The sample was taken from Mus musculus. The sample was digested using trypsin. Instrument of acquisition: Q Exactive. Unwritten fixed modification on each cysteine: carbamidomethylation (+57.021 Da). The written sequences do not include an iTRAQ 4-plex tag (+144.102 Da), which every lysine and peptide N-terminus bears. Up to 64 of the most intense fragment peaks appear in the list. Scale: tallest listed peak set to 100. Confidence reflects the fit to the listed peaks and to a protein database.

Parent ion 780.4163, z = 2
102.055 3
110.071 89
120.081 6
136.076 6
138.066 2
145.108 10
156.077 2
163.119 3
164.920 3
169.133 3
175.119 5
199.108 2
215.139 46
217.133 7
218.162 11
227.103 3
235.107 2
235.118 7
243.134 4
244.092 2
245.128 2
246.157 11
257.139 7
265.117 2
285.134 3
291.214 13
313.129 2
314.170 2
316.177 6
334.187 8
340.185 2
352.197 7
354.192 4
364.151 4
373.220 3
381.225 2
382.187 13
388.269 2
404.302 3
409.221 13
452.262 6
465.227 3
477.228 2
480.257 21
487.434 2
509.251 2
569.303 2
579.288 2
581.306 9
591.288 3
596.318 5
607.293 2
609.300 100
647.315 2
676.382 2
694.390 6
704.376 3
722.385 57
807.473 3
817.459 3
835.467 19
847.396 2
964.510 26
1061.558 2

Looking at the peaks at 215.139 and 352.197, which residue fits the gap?
A residue mass of 137.059, that of histidine (H), matches the observed gap of 137.058.

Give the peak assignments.
imm. E at 102.055, imm. H at 110.071, imm. F at 120.081, imm. Y at 136.076, cleaved tag at 145.108, int EP-28 at 199.108, y2 at 215.139, int PF-28 at 217.133, a1 at 218.162, int EP at 227.103, int YA at 235.107, int HP at 235.118, int EI at 243.134, int PF at 245.128, b1 at 246.157, int FH-28 at 257.139, int FH at 285.134, int AEI at 314.170, y3-18 at 334.187, int LEP at 340.185, y3 at 352.197, int YAE at 364.151, a2 at 381.225, int PFH at 382.187, b2 at 409.221, a3 at 452.262, b3 at 480.257, a4 at 581.306, b4-18 at 591.288, y5 at 596.318, b4 at 609.300, a5 at 694.390, b5-18 at 704.376, b5 at 722.385, a6 at 807.473, b6-18 at 817.459, b6 at 835.467, b7 at 964.510, b8 at 1061.558

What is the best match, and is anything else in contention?
1) TYAEILEPFHPV (prob. 99%)